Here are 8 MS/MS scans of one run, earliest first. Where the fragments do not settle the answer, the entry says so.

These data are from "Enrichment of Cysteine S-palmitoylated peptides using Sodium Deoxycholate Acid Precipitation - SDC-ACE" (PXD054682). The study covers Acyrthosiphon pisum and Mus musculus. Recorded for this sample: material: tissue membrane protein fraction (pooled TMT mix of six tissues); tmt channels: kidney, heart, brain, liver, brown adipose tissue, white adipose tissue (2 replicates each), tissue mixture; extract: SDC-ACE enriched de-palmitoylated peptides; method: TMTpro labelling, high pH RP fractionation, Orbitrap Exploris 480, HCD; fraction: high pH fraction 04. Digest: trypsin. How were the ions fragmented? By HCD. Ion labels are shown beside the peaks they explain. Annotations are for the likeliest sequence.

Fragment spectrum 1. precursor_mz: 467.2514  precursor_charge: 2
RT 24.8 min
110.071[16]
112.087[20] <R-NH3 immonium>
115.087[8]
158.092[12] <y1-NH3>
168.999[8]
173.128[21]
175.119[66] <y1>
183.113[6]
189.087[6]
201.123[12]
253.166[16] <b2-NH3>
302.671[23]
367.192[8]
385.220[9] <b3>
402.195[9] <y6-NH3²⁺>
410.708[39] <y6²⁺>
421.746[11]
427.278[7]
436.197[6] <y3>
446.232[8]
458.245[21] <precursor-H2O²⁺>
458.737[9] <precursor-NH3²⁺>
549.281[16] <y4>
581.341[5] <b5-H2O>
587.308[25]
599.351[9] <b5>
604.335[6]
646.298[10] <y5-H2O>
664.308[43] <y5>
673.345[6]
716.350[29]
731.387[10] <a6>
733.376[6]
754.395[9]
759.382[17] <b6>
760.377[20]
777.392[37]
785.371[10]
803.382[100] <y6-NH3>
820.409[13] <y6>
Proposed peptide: LRDLTC[+57.0215]R (prob. 99%)

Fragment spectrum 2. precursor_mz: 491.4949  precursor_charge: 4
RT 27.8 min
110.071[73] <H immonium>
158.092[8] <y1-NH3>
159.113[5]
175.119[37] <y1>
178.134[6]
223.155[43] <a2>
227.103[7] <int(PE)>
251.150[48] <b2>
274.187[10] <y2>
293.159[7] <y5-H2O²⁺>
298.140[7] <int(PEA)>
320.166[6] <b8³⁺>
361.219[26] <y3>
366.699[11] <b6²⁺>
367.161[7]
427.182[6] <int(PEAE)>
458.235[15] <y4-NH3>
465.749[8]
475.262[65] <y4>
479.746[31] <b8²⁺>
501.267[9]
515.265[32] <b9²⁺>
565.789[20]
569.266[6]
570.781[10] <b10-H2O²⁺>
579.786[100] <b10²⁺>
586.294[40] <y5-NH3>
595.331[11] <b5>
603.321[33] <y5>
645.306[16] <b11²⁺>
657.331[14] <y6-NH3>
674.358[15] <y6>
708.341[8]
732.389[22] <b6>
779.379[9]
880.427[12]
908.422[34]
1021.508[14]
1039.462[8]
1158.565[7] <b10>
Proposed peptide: HLTSRHPEAEMAQNSVR (prob. 99%)

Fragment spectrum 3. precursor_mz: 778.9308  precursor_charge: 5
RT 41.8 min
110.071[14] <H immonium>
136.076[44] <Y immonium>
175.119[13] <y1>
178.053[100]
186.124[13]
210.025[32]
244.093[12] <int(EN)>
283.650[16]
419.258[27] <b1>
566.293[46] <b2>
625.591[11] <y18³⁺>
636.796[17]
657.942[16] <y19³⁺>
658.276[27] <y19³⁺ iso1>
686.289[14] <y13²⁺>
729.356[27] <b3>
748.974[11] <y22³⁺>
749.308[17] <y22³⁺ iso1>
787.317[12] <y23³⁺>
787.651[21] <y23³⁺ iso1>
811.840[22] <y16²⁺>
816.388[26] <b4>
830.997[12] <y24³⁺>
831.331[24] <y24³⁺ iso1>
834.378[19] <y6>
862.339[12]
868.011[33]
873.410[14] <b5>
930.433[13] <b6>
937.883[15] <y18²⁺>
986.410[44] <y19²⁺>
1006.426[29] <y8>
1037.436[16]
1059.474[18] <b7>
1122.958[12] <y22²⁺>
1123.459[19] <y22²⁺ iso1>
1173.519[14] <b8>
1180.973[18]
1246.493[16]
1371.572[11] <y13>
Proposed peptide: [+304.2071]-NM[+15.9949]YSGGENVQMN[+0.9840]GDTPHDGGHGGGGHGDC[+57.0215]EELQR (prob. 75%) / [+304.2071]-NM[+15.9949]YSGGENVQMNGDTPHDGGHGGGGHGDC[+57.0215]EELQR picked at isotope +1 (prob. 10%)
The 1 Da shift has two readings: isotope or deamidation.

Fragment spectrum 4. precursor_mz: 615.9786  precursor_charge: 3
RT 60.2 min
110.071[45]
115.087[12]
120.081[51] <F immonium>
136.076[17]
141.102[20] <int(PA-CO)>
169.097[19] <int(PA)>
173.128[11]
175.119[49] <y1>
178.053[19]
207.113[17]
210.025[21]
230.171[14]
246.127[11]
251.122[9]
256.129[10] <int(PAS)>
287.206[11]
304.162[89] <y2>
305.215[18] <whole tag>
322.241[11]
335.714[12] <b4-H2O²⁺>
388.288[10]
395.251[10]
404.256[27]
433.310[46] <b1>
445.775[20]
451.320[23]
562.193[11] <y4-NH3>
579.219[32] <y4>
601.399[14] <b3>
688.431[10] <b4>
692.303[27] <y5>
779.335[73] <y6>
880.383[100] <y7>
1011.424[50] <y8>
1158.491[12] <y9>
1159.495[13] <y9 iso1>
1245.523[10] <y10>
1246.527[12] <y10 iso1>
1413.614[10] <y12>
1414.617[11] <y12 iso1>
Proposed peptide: [+304.2071]-KPASFMTSIC[+57.0215]DER (prob. 95%)

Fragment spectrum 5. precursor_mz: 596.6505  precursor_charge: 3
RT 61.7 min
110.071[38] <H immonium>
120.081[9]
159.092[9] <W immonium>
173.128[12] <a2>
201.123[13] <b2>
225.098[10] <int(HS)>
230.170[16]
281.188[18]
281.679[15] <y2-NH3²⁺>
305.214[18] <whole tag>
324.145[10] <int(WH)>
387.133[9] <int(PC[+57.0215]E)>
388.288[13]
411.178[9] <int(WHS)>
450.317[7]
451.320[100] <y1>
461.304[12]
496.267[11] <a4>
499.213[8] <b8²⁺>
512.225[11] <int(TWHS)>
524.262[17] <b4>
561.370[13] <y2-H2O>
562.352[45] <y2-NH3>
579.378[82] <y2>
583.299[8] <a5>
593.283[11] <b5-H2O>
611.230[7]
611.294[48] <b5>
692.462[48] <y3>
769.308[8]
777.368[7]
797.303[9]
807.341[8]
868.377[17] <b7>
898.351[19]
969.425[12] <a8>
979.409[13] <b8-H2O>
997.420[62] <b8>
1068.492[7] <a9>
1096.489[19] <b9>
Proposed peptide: VTWHSPC[+57.0215]EVLQK[+304.2071] (prob. 99%)

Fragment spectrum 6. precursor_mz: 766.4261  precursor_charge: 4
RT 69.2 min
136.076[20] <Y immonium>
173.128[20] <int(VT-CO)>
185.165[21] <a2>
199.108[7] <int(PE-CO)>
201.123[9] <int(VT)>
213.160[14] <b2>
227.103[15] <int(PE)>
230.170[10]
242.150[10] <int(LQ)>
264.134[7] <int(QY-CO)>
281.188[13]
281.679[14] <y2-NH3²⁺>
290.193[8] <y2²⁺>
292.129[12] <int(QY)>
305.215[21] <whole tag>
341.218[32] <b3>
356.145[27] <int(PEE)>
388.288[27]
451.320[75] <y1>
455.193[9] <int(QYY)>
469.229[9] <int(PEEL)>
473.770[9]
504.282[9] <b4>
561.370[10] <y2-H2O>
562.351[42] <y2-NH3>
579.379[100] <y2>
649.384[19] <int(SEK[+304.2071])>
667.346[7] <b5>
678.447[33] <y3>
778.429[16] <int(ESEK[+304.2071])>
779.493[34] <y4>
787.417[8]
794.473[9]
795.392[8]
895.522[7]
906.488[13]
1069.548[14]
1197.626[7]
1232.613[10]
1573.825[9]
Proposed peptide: VLQYYQESEK[+304.2071]PEELGSVTVQK[+304.2071] (prob. 90%)

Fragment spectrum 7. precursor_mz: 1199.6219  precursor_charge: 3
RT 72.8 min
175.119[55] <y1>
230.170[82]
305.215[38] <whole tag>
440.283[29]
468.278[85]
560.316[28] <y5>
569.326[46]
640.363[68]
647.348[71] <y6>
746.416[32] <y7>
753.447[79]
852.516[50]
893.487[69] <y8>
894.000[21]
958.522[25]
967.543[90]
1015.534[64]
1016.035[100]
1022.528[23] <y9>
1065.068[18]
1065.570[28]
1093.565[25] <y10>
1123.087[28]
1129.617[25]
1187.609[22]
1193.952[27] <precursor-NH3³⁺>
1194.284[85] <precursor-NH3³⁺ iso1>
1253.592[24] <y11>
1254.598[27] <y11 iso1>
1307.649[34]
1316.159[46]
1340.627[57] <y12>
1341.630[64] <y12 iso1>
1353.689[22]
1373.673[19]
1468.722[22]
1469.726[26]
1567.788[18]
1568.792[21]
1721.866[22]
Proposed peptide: YTALVDQEEK[+304.2071]EDVK[+304.2071]SC[+57.0215]AEFVSGSQLR (prob. 90%)

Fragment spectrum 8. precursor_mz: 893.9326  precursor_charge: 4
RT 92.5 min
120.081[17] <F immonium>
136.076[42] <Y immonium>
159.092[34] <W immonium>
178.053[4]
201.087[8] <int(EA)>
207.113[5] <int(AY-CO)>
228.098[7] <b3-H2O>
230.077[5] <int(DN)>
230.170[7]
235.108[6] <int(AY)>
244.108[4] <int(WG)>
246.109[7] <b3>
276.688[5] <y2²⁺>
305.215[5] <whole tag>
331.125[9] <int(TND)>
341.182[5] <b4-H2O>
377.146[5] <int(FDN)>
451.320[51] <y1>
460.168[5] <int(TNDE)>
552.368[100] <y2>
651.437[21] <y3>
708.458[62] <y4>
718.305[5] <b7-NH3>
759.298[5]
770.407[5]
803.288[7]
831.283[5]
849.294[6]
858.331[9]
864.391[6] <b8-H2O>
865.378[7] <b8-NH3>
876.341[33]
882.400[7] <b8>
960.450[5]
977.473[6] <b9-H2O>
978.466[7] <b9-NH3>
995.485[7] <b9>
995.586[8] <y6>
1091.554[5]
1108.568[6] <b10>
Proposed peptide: SGTIFDNFLITNDEAYAEEFGNETWGVTK[+304.2071] (prob. 90%)